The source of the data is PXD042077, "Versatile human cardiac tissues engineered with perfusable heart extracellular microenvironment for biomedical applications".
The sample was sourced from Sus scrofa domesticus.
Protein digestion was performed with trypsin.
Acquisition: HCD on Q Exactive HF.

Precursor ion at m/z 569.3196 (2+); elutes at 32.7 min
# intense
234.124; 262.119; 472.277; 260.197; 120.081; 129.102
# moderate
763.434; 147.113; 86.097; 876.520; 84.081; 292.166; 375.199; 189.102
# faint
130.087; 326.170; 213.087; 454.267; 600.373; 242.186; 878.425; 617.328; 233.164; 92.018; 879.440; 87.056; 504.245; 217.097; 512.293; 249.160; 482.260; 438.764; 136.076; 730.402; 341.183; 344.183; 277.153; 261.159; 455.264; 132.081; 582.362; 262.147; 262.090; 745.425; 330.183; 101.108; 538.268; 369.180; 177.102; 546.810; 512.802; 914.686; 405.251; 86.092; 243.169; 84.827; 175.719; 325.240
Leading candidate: [+57.0215]-GFIYKPDLK (85%)
Mods: carbamidomethylation on the N-terminus
Elemental formula: C55H84N12O14
Calculated mass: 1136.6230 Da
Interpreted peaks: imm. K-NH3 = 84.081, imm. L/I = 86.097, a1 = 87.056, imm. K = 101.108, imm. F = 120.081, y1-H2O = 129.102, y1-NH3 = 130.087, imm. Y = 136.076, y1 = 147.113, PD internal = 213.087, FI-CO internal = 233.164, a2 = 234.124, y2-H2O = 242.186, y2-NH3 = 243.169, IY-CO internal = 249.160, y2 = 260.197, FI internal = 261.159, b2 = 262.119, IY internal = 277.153, YK internal = 292.166, PDL internal = 326.170, KPD internal = 341.183, b3 = 375.199, IYK internal = 405.251, y7++ = 438.764, y4-H2O = 454.267, y4 = 472.277, YKPD internal = 504.245, y8++ = 512.293, b4 = 538.268, y5-H2O = 582.362, y5 = 600.373, y6-H2O = 745.425, y6 = 763.434, y7 = 876.520